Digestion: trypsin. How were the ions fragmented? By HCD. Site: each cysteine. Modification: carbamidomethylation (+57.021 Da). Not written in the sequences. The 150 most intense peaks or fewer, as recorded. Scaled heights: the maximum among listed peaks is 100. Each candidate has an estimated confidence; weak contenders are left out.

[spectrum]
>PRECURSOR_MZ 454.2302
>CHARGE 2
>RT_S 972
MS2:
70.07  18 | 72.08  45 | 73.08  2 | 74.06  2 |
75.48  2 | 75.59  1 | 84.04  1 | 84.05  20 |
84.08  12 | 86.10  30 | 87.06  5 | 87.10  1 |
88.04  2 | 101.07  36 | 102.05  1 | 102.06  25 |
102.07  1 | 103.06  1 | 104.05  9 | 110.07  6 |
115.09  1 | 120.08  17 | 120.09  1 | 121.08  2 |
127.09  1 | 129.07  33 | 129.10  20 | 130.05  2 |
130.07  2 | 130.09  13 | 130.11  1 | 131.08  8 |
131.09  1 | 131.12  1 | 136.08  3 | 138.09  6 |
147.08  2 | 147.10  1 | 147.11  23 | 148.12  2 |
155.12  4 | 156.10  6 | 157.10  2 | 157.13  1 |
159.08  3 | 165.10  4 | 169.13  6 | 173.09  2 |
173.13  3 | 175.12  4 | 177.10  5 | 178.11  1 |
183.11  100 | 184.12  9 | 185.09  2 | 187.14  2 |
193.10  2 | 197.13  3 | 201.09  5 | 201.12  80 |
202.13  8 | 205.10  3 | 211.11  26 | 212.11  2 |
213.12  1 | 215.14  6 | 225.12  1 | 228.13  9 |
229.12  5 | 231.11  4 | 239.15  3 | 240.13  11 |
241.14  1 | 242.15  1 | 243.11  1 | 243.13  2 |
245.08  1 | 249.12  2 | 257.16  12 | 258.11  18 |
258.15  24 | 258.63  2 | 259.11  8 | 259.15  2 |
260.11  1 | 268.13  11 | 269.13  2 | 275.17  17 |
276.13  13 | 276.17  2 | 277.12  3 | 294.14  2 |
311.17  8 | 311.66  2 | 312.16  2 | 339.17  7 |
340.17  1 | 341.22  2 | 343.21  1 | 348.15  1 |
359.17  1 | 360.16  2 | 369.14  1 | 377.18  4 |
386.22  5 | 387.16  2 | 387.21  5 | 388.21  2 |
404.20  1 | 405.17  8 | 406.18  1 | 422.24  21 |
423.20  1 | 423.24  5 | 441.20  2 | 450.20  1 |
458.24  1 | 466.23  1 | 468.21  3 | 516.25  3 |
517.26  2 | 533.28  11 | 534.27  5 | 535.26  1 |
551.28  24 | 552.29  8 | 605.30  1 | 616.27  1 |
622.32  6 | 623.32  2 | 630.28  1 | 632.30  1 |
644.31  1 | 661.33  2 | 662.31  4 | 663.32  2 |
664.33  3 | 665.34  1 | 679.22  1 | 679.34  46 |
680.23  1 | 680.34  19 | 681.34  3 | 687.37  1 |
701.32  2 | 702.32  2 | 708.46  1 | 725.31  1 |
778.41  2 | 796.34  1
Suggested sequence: EVGAEFQK
Chance of being right: 0.99
Mods: none; Formula: C40H62N10O14; Precursor mass error: +1.3 ppm; Explained intensity: 64%; Cleavages seen: 7 of 7; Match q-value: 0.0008
Peak identities: immonium V 72.08 | immonium V iso1 73.08 | immonium E-H2O 84.05 | immonium K-NH3 84.08 | immonium Q 101.07 | a(1) 102.06 | immonium Q iso1 102.07 | a(1) iso1 103.06 | immonium F 120.08 | immonium F iso1 121.08 | internal-GA 129.07 | y(1)-H2O 129.10 | internal-GA iso1 130.07 | y(1)-NH3 130.09 | y(1)-NH3 iso1 131.09 | y(1) 147.11 | y(1) iso1 148.12 | internal-VG 157.10 | internal-AE-CO 173.09 | internal-AE 201.09 | a(2) 201.12 | a(2) iso1 202.13 | b(2)-H2O 211.11 | b(2)-H2O iso1 212.11 | internal-VGA 228.13 | b(2) 229.12 | y(2)-H2O 257.16 | internal-GAE 258.11 | a(3) 258.15 | a(3) iso1 259.15 | b(3)-H2O 268.13 | b(3)-H2O iso1 269.13 | y(2) 275.17 | internal-FQ 276.13 | y(2) iso1 276.17 | y(5)++ 311.66 | b(4)-H2O 339.17 | b(4)-H2O iso1 340.17 | internal-AEF 348.15 | internal-EFQ 405.17 | internal-EFQ iso1 406.18 | y(3) 422.24 | y(3) iso1 423.24 | b(5)-H2O 468.21 | y(4)-H2O 533.28 | y(4) 551.28 | y(4) iso1 552.29 | y(5)-NH3 605.30 | y(5) 622.32 | y(5) iso1 623.32 | y(6)-H2O 661.33 | y(6)-NH3 662.31 | y(6)-NH3 iso1 663.32 | y(6) 679.34 | y(6) iso1 680.34 | y(6) iso2 681.34 | y(7) 778.41